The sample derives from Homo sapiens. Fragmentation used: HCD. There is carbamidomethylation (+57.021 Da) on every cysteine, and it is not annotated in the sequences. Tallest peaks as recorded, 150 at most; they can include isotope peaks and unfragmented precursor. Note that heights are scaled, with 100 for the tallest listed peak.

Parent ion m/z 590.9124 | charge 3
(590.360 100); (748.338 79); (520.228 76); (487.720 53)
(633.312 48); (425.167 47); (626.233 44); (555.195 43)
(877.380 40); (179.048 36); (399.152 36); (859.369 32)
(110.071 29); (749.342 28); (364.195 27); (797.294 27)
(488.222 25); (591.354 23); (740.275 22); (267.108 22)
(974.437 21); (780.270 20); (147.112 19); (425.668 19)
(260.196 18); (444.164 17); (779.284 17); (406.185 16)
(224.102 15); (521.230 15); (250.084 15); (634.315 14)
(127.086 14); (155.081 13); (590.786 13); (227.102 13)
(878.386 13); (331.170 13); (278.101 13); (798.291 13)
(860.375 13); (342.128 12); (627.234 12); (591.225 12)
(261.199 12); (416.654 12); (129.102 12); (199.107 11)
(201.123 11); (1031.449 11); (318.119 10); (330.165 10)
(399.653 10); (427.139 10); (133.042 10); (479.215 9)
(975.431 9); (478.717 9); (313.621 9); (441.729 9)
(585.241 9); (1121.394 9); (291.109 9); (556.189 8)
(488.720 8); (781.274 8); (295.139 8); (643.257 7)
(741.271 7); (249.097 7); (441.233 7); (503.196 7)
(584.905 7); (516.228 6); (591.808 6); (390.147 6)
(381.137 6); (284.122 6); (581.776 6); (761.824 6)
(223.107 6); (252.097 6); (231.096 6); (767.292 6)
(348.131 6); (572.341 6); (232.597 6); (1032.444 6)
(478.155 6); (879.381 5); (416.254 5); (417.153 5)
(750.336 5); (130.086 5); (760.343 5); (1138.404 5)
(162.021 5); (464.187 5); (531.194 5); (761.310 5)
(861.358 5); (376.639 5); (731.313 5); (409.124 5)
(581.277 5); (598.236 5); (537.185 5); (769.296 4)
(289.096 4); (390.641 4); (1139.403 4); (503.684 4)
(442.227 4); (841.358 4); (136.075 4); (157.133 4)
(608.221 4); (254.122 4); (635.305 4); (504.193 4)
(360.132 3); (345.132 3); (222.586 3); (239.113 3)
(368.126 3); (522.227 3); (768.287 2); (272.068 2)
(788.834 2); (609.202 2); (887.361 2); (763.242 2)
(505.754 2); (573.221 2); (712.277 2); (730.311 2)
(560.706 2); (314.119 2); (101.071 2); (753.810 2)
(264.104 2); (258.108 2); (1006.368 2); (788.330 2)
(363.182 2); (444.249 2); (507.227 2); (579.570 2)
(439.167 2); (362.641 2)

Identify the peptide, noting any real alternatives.
HECQANGPEDLNRAC 0.99

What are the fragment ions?
y6 (748.338), y4 (520.228), y8++ (487.720), y5 (633.312), b5 (626.233), b4 (555.195), y7 (877.380), y1 (179.048), b7++ (399.152), y7-H2O (859.369), imm(H) (110.071), y6 isotope (749.342), b7 (797.294), y8++ isotope (488.222), b6 (740.275), b2 (267.108), y8 (974.437), b7-NH3 (780.270), b7-H2O (779.284), y3 (406.185), y4 isotope (521.230), y2 (250.084), y5 isotope (634.315), internal-GP-CO (127.086), internal-GP (155.081), internal-PE (227.102), y7 isotope (878.386), b4++ (278.101), b7 isotope (798.291), y7-H2O isotope (860.375), internal-PED (342.128), b5 isotope (627.234), internal-PE-CO (199.107), y9 (1031.449), b7++ isotope (399.653), b3 (427.139), imm(C(cam)) (133.042), y8-H2O++ isotope (479.215), y8-H2O++ (478.717), b5++ (313.621), prec-NH3+++ (585.241), b10-NH3 (1121.394), y8++ 2nd isotope (488.720), b7-NH3 isotope (781.274), b6 isotope (741.271), b2-H2O (249.097), y4-NH3 (503.196), prec-H2O+++ (584.905), y9++ (516.228), b7-H2O++ (390.147), internal-GPE (284.122), y9 isotope (1032.444), y7 2nd isotope (879.381), y6-NH3 (731.313), b3-H2O (409.124), a5 (598.236), b4-H2O (537.185), a7 (769.296), internal-CQ (289.096), b7-NH3++ (390.641), b9-NH3++ (503.684), b5-H2O (608.221), internal-CQA (360.132), a2 (239.113), b14-NH3++ isotope (788.834), b5-NH3 (609.202), a6 (712.277), b10-H2O++ (560.706), imm(Q) (101.071), b9-NH3 (1006.368), b14-NH3++ (788.330), y9-H2O++ (507.227), b8-NH3++ (439.167)

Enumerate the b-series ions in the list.
b2, b3, b4, b5, b6 and b7.

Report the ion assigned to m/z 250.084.
m/z 250.084: y2, the last 2 residues (AC), charge 1+.

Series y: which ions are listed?
y1, y2, y3, y4, y5, y6, y7, y8 and y9.

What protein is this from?
Destrin (DSTN, P60981), residues 133 to 147.